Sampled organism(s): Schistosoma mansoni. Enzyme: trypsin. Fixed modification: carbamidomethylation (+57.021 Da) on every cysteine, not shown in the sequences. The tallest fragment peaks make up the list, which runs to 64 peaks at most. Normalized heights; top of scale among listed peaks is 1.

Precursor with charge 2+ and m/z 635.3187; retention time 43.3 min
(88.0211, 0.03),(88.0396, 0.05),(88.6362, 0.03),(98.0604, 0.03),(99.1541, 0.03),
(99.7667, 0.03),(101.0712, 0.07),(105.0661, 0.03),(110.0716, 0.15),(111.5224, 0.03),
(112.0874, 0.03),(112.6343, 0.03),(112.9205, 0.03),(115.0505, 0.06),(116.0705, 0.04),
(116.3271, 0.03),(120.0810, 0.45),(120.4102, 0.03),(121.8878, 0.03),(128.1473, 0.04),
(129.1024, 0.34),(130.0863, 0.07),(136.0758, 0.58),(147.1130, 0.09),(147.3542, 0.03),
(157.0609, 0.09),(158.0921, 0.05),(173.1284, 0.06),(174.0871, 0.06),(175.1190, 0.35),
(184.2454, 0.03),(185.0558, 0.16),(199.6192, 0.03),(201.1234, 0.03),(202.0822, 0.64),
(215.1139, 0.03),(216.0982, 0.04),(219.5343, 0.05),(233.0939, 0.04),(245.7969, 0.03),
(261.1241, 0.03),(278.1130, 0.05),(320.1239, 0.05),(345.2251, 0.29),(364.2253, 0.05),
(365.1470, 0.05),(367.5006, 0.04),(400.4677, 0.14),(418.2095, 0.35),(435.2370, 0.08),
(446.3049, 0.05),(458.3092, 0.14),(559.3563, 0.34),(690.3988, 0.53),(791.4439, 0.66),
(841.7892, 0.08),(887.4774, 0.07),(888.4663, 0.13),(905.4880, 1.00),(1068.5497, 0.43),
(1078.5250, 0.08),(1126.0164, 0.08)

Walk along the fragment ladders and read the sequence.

The precursor at m/z 635.3187 with charge 2+ has a neutral mass of 1268.623 Da.

y fragments, read from the C-terminus, starting with one water and one proton (19.018):
y1 175.1190: +156.1012 = R
y3 345.2251: +170.1061 = maybe A + V, or G + L/I; order not shown
y4 458.3092: +113.0841 = L/I
y5 559.3563: +101.0471 = T
y6 690.3988: +131.0425 = M
y7 791.4439: +101.0451 = T
y8 905.4880: +114.0441 = N
y9 1068.5497: +163.0617 = Y
Intact peptide (MH+) less the final y ion: 201.08 = maybe N + S; order not shown

The b series goes from the N-terminus, and its starting value is a proton (1.007):
b2 202.0822: +201.0749 = maybe N + S; order not shown
b3 365.1470: +163.0648 = Y

Together the steps give (201.0749 Da)YNTMTL(170.1061 Da)R, with each open stretch written as its mass. Read L as L or I.

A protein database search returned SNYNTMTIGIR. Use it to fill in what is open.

Gap 201.0749 -> SN (201.075)
Gap 170.1061 -> GI (170.106)
Total: 1268.618 Da calculated, 1268.623 Da from the precursor.

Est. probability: 99%
Annotated peaks: {"R-NH3 immonium": 112.0874, "Y immonium": 136.0758, "y(1)-NH3+": 158.0921, "a(2)+": 174.0871, "y(1)+": 175.1190, "b(2)-NH3+": 185.0558, "b(2)+": 202.0822, "internal-NT": 216.0982, "internal-TM": 233.0939, "internal-NY": 278.1130, "y(3)+": 345.2251, "b(3)+": 365.1470, "y(4)+": 458.3092, "y(5)+": 559.3563, "y(6)+": 690.3988, "y(7)+": 791.4439, "y(8)-H2O+": 887.4774, "y(8)-NH3+": 888.4663, "y(8)+": 905.4880, "y(9)+": 1068.5497}